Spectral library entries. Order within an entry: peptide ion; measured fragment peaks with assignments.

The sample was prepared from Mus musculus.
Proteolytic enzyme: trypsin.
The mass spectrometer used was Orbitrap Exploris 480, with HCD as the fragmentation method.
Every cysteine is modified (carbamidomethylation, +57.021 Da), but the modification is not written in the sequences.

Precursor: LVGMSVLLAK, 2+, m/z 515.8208
(110.0713,101);(120.0807,144);(129.0657,40);(129.1023,376) y1-H2O;(130.0863,106) y1-NH3;(131.0813,63);(136.0758,43);(141.1024,85);
(146.0962,58);(147.1130,233) y1;(159.0764,42);(169.0968,96);(175.1199,37);(185.1649,952) a2;(187.1082,30);(199.1811,60);
(201.1236,92) y2-NH3;(213.1604,229) b2;(215.1409,30);(218.1497,51) y2;(227.1753,46);(229.1188,48);(231.1126,60);(240.0986,53);
(240.1337,46);(249.1235,168);(255.6865,98);(259.1802,164);(260.1949,60);(261.0904,32);(269.1068,45);(269.6847,39);
(270.1815,112) b3;(277.1190,53);(278.1970,110);(284.1257,37);(316.1161,36);(317.2175,135);(331.2349,90) y3;(339.2065,36);
(357.1652,38);(357.2148,96);(372.1892,39);(382.1896,39);(385.2077,106);(391.2390,72);(408.6995,59);(425.2763,50);
(428.2525,34);(442.3038,43);(444.3165,41) y4;(446.2609,134);(452.2876,36);(468.2470,41);(470.2236,29);(470.3046,132);
(472.7298,72);(488.2534,71) b5;(498.2950,52);(499.2921,47);(506.7892,86);(528.2955,91);(543.3885,42) y5;(555.3907,33);
(557.2916,51);(573.3732,32);(575.3018,223);(581.3280,34);(583.3759,63);(598.3554,53);(601.3394,46);(622.3344,72);
(630.4230,125) y6;(641.3833,96);(648.3674,47);(678.3539,31);(706.3449,287);(707.8610,60);(711.4413,48);(716.3822,51);
(717.3954,47);(726.4089,33);(740.4620,28);(744.3895,165);(753.3728,41);(754.4702,108);(761.4576,65) y7;(803.4520,45);
(816.3965,36);(817.3750,146);(818.4832,999) y8;(834.4006,163);(862.4707,114);(917.5461,135) y9;(918.5381,49);(928.4081,88);
(933.4931,34);(945.4373,86);(946.4288,31);(962.4528,38)
Reliability: 0.99

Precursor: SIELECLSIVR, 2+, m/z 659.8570
(110.0714,57);(120.0809,286);(129.0658,66);(129.1023,154);(130.0864,39);(133.0433,37) C(cam) immonium;(136.0757,205);(143.1185,37);
(147.1128,89);(155.0812,102);(159.0923,54);(159.1132,49);(173.1287,999) a2;(175.1194,179) y1;(183.1497,36);(185.0933,42);
(185.1639,38);(186.0885,40);(193.0976,37);(197.1290,72);(200.1030,50);(201.0866,42);(201.1237,671) b2;(211.1444,75);
(213.0872,43);(215.1391,132) IE-CO internal;(217.1359,44);(221.1287,52);(225.1238,35) IE-H2O internal;(231.1147,90);(242.1501,47);(243.1327,85) IE internal;
(249.1228,59);(249.1581,41);(257.1253,56);(274.1888,90) y2;(283.1416,38);(300.1669,60);(312.1567,59) b3-H2O;(326.1692,64);
(328.1600,95);(330.1667,328) b3;(333.1937,62);(370.2085,40);(387.2709,68) y3;(389.2524,36);(396.2258,44);(413.2514,52);
(441.2471,74);(443.2513,53) b4;(474.3054,244) y4;(493.2637,35);(504.2848,44);(546.2596,116);(562.2117,47);(587.3871,144) y5;
(620.3337,36);(667.3411,233);(672.3940,66);(703.3658,36);(721.3524,77);(743.4337,64);(747.4191,450) y6;(759.3336,42);
(766.4111,306);(782.3838,55);(796.4095,37);(814.4720,130);(834.4544,44);(848.4395,41);(858.4499,37) y7-H2O;(876.4620,652) y7;
(879.4945,398);(880.4818,100);(885.3713,40);(895.4733,42);(907.4363,63);(918.5405,53);(931.4785,36);(970.5600,75);
(976.5085,70);(985.5228,45);(989.5445,504) y8;(992.5812,221);(994.4685,98);(998.5639,70);(1010.5009,40);(1016.4160,58);
(1018.5096,41);(1042.5234,38);(1043.5367,45);(1063.6176,64);(1069.6259,39);(1071.5336,36);(1091.5208,98);(1100.5830,114) y9-H2O;
(1101.5679,50) y9-NH3;(1118.5903,639) y9;(1120.6268,138);(1220.5125,56)
Reliability: 0.99